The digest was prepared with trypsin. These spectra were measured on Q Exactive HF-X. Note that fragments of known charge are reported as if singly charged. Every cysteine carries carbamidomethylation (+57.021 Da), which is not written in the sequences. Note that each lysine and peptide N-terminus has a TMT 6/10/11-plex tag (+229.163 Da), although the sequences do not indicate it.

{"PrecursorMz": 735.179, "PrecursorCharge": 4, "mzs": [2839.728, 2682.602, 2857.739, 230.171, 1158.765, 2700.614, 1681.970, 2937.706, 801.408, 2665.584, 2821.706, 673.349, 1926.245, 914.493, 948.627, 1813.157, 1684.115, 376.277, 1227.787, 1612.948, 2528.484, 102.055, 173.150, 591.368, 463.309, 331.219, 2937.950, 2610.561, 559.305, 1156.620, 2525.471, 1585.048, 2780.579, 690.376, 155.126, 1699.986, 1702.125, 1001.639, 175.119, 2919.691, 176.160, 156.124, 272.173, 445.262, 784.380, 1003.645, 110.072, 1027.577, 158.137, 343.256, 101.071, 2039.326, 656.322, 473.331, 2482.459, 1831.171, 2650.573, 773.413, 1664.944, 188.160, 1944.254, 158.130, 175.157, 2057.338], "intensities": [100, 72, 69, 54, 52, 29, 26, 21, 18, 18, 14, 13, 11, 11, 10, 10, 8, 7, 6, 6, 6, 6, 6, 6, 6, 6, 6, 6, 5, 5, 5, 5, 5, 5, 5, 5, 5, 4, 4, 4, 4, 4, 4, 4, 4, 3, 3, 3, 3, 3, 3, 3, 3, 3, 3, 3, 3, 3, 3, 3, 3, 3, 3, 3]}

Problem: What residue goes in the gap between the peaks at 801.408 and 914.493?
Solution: The observed gap, 113.085, agrees with the residue mass of leucine or isoleucine (L/I), 113.084.

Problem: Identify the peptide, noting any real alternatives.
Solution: TNNNQILEVKS(+79.97)PIKQSK
Confidence: 99%
Could also be: none found

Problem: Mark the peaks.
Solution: [(101.071, "imm. Q"), (102.055, "imm. E"), (230.171, "whole tag"), (331.219, "b1"), (376.277, "y1"), (445.262, "b2"), (463.309, "y2"), (559.305, "b3"), (591.368, "y3"), (656.322, "b4-NH3"), (673.349, "b4"), (773.413, "a5"), (784.380, "b5-NH3"), (801.408, "b5"), (914.493, "b6"), (948.627, "y4"), (1027.577, "b7"), (1156.620, "b8"), (1158.765, "y6"), (1227.787, "y7-H3PO4"), (1585.048, "y8-H3PO4"), (1612.948, "b10"), (1681.970, "b11-H3PO4"), (1684.115, "y9-H3PO4"), (1813.157, "y10-H3PO4"), (1926.245, "y11-H3PO4"), (2039.326, "y12-H3PO4"), (2937.706, "p")]

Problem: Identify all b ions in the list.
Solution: b1, b2, b3, b4, b5, b6, b7, b8 and b10.

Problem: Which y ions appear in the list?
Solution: y1, y2, y3, y4 and y6.

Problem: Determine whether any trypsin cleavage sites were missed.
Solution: 2 skipped, after K10 and K14.